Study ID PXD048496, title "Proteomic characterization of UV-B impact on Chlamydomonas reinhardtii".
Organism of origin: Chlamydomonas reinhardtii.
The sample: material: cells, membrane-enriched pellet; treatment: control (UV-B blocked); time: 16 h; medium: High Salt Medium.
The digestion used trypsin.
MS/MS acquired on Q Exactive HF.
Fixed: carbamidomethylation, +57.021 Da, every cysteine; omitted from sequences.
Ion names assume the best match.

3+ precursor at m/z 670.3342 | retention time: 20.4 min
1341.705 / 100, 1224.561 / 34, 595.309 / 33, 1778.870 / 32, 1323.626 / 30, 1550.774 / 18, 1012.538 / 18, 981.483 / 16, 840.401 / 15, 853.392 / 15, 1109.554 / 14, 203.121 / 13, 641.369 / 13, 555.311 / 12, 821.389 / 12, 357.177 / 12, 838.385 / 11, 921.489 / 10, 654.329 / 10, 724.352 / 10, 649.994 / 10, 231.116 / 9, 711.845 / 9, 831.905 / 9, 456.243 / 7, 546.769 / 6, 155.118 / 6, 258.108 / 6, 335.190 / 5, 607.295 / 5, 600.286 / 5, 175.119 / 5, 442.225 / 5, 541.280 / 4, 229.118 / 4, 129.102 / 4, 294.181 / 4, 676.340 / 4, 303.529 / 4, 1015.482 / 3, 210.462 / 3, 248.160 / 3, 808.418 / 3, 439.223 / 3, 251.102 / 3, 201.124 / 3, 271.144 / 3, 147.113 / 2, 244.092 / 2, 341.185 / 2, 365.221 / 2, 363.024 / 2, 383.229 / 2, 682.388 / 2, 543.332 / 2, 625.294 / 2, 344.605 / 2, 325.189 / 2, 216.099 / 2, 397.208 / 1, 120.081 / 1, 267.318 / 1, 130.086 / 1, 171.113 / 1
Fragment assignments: 1224.56 [y10] | 595.31 [y5] | 1778.87 [y15] | 1323.63 [y11] | 1550.77 [y13] | 981.48 [y8] | 840.40 [y14 2+] | 853.39 [y7] | 1109.55 [y9] | 203.12 [a2] | 357.18 [int(VEQ)] | 724.35 [y6] | 231.12 [b2] | 831.91 [y14-NH3 2+] | 456.24 [int(VEQV)] | 546.77 [y9-NH3 2+] | 258.11 [int(EQ)] | 335.19 [y3] | 229.12 [int(VE)] | 129.10 [y1-H2O] | 248.16 [y2] | 251.10 [int(YS)] | 201.12 [int(VE-CO)] | 147.11 [y1] | 244.09 [int(DQ)] | 216.10 [int(DQ-CO)] | 130.09 [y1-NH3]
First choice: VMVEQVVDQKEEPYSTK, 0.99
Theoretical neutral mass: 2007.9823 Da; Share of listed intensity explained: 52%; Bond coverage: 13 of 16; Neutral mass: 2007.981 Da; Order not shown by the fragments: V1-M2, Q5-V6, P13-Y14